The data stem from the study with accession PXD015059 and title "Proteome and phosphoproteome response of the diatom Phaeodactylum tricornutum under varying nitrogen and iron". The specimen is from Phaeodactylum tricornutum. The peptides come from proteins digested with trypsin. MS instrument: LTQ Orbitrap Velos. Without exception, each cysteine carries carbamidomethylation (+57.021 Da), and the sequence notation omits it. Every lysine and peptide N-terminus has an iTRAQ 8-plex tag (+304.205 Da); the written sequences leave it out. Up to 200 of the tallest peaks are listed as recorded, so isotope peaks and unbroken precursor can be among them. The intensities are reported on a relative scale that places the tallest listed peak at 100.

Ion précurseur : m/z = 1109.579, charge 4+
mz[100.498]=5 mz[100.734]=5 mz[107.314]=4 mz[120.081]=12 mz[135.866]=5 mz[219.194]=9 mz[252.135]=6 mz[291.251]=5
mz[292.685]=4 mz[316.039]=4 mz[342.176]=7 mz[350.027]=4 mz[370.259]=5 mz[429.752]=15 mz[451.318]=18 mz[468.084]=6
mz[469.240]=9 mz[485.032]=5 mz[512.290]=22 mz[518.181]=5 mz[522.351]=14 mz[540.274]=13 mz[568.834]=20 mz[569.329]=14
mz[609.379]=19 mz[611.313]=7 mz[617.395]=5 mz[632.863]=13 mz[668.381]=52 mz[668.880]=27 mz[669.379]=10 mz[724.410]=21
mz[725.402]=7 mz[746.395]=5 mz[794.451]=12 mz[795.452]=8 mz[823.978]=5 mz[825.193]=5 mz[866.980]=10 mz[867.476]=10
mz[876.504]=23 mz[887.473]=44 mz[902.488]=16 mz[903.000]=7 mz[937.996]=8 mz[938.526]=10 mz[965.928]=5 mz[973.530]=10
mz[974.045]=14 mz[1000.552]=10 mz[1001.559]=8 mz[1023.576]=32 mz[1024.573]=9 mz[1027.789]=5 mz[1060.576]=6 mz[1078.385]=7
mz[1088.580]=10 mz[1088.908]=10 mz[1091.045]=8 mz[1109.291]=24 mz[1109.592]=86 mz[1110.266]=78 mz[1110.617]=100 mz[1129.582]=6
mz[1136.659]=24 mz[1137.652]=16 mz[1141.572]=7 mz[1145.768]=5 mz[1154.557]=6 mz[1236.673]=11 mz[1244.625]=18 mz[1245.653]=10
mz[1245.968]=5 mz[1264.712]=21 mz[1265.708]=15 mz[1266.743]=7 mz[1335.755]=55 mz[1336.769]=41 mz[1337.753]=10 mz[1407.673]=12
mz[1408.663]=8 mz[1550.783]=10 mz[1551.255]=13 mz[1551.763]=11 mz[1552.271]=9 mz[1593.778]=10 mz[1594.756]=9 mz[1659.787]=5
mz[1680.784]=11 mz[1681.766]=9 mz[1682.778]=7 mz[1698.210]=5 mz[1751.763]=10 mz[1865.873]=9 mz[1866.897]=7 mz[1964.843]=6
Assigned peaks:
342.18	internal AGNV
451.32	y1
469.24	internal PTAGAA
522.35	y2
609.38	y3
617.40	b4
724.41	y4
876.50	b7
887.47	y5
1000.55	y6
1001.56	y6 isotope
1023.58	b8
1024.57	b8 isotope
1129.58	y7
1136.66	b9
1244.63	y8
1264.71	b10
1265.71	b10 isotope
1335.76	b11
1336.77	b11 isotope
1407.67	y9
1550.78	y29^2+
1593.78	y11
1680.78	y12
1865.87	y14
Proposed peptide: AGIATSAFLQAPTAGAAAALAAGNVVNASGEYDEIYDSAK
Posterior probability: 90%
Modified residues: only the fixed ones; Molecular formula: C181[13C]14H308N50[15N]2O65; Explained intensity: 33%; Bond coverage: 18 of 39; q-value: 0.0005; Protein match: Uncharacterized protein (PTTT1_LOCUS21643, A0A8J9TC87); Taxon: Phaeodactylum tricornutum; Stretches of unproven order: A1-A4, T5-A7, P12-V26, N27-A28, G30-E31